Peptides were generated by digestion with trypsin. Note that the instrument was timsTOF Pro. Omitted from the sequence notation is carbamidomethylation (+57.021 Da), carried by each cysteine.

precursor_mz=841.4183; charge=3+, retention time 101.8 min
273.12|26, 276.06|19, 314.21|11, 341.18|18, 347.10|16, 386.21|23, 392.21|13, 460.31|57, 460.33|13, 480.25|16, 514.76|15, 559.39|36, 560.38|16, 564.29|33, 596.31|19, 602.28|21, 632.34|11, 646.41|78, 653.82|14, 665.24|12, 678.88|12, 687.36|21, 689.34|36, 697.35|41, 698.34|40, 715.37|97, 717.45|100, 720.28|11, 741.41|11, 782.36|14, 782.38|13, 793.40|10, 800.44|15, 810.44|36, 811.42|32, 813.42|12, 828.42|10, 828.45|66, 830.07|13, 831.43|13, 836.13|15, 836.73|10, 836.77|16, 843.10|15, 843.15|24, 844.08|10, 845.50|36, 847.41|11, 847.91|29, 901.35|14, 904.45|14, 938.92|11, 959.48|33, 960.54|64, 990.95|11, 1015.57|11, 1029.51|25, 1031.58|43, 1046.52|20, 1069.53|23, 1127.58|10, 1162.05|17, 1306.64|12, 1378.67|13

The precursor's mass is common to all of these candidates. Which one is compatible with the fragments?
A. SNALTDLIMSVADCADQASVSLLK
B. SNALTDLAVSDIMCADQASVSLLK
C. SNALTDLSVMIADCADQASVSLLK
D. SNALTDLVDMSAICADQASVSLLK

Answer: A (SNALTDLIMSVADCADQASVSLLK).

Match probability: 99%
Fragment ions: [(273.12, "b3"), (276.06, "internal DC"), (314.21, "internal SLL"), (347.10, "internal ADC"), (386.21, "b4"), (460.31, "y4"), (559.39, "y5"), (596.31, "y11++"), (602.28, "b6"), (646.41, "y6"), (653.82, "y12++"), (689.34, "y13++"), (697.35, "b7-H2O"), (698.34, "b7-NH3"), (715.37, "b7"), (717.45, "y7"), (782.38, "y15++"), (810.44, "b8-H2O"), (811.42, "b8-NH3"), (828.45, "b8"), (845.50, "y8"), (847.91, "y16++"), (904.45, "y17++"), (959.48, "b9"), (960.54, "y9"), (1029.51, "b10-NH3"), (1031.58, "y10"), (1046.52, "b10"), (1127.58, "b11-H2O"), (1306.64, "y12")]